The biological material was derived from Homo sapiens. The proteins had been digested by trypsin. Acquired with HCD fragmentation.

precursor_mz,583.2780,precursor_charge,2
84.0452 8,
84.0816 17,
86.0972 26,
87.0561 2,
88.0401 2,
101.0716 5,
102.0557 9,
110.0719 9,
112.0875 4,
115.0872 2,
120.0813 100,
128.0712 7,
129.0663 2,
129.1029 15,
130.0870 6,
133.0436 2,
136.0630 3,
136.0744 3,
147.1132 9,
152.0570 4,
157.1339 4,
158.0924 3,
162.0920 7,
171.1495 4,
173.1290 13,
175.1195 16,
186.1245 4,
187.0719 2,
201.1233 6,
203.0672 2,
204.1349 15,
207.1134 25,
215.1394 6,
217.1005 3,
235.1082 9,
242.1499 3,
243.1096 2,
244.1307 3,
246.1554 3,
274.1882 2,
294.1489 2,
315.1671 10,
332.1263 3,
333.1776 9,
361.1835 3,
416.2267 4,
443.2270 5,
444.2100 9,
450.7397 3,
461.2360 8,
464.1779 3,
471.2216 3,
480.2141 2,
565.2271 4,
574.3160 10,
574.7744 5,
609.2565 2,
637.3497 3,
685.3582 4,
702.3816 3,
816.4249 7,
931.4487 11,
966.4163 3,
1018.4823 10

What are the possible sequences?
FSDNQLQEGK
Est. probability: 99%

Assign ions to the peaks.
120.0813 is immonium F; 86.0972 is immonium L/I; 207.1134 is a2; 84.0816 is immonium K-NH3; 129.1029 is y1-H2O; 204.1349 is y2; 931.4487 is y8; 574.3160 is y5; 1018.4823 is y9; 315.1671 is y3-H2O; 235.1082 is b2; 333.1776 is y3; 147.1132 is y1; 102.0557 is immonium E; 444.2100 is y4-NH3; 461.2360 is y4; 84.0452 is immonium E-H2O; 816.4249 is y7; 130.0870 is y1-NH3; 101.0716 is immonium Q; 443.2270 is y4-H2O; 685.3582 is y6-NH3; 186.1245 is y2-H2O; 464.1779 is b4; 242.1499 is int. QL; 332.1263 is b3-H2O; 702.3816 is y6; 217.1005 is b2-H2O; 471.2216 is int. DNQL; 187.0719 is int. EG; 87.0561 is immonium N; 88.0401 is immonium D; 203.0672 is int. SD; 243.1096 is int. NQ